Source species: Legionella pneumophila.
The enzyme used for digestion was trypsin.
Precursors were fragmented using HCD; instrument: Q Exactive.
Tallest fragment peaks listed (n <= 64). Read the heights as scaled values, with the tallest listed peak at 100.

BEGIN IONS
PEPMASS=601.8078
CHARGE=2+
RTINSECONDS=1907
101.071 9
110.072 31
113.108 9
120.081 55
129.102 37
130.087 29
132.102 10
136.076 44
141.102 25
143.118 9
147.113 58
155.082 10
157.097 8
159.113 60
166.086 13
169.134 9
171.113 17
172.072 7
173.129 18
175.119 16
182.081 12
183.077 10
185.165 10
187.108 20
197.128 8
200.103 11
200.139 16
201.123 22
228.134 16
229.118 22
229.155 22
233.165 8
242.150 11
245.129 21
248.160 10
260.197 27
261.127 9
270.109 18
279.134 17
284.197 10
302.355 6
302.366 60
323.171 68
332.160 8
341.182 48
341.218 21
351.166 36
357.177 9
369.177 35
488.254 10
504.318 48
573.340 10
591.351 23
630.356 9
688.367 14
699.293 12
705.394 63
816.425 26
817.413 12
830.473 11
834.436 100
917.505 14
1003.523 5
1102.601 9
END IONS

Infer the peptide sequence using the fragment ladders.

The precursor's neutral mass is 1201.601 Da, given m/z 601.8078 and charge 2+.

Beginning at water plus a proton (19.018), read the y ions from the C-terminus:
y1 147.113: +128.095 = K
y2 260.197: +113.084 = L/I
y4 504.318: +244.121 = a gap (could be F + P, or L/I + M, in either order)
y5 591.351: +87.033 = S
y6 705.394: +114.043 = N
y7 834.436: +129.042 = E
Step from the last y ion to MH+: 368.17 = an unread stretch

b ladder from the N-terminus, baseline proton = 1.007:
b ion 183.077: +182.070 = an unread stretch
b ion 270.109: +87.032 = S
b ion 369.177: +99.068 = V
b ion 699.293: +330.116 = an unread stretch

From these steps alone: [182.070]SVENS[244.121]LK. I and L are not distinguished.

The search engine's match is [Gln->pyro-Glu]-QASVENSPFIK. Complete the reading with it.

182.070 Da is [Gln->pyro-Glu]-QA, whose residues add up to 182.069.
244.121 Da is PF, whose residues add up to 244.121.
Whole peptide: calculated 1201.598 Da, measured 1201.601.

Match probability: 99%
Peak annotations: 101.071 is imm(Q) | 120.081 is imm(F) | 129.102 is y1-H2O | 130.087 is y1-NH3 | 147.113 is y1 | 155.082 is a2 | 159.113 is int(SV-CO) | 183.077 is b2 | 187.108 is int(SV) | 201.123 is int(VE-CO) | 229.118 is int(VE) | 245.129 is int(PF) | 260.197 is y2 | 270.109 is b3 | 332.160 is int(SPF) | 341.182 is a4 | 351.166 is b4-H2O | 369.177 is b4 | 504.318 is y4 | 573.340 is y5-H2O | 591.351 is y5 | 688.367 is y6-NH3 | 699.293 is b7 | 705.394 is y6 | 816.425 is y7-H2O | 817.413 is y7-NH3 | 834.436 is y7